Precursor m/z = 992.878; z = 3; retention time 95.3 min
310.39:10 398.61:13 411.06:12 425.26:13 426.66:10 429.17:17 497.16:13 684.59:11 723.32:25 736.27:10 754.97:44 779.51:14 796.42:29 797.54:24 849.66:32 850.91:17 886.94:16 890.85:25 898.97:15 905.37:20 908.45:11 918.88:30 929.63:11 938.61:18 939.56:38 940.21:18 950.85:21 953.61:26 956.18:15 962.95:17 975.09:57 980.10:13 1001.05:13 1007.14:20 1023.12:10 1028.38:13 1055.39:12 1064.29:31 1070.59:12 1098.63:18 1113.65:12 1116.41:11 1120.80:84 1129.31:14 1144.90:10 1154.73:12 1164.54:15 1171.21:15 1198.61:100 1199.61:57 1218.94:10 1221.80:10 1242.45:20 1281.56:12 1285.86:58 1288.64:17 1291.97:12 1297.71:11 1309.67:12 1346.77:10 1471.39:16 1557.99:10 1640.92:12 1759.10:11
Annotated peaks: 1198.61: y11, 1120.80: y21^2, 1199.61: y11 isotope, 754.97: b14^2, 849.66: b8, 1064.29: y20^2, 796.42: y7, 938.61: y9, 1055.39: b20^2 or y20-18^2, 1297.71: y12, 1759.10: y16, 310.39: b3, 736.27: b7
Best hit: VPLPSEILGPVDQYLGVPYAAPPIGEKR with an M+1 precursor [0.70] / VPLPSEILGPVDQ[Deamidated]YLGVPYAAPPIGEKR [0.10] / something else [0.20]
Deamidation and a 13C precursor both add about 1 Da.

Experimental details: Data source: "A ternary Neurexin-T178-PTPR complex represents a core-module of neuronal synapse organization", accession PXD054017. The study's record names Mus musculus and Rattus norvegicus. Experimental condition: material: brain membrane fraction; treatment: affinity purification with anti-GBRA1; method: Orbitrap Elite, CID top10. Proteolysis: trypsin. Fragment tolerance: 0.5 m/z.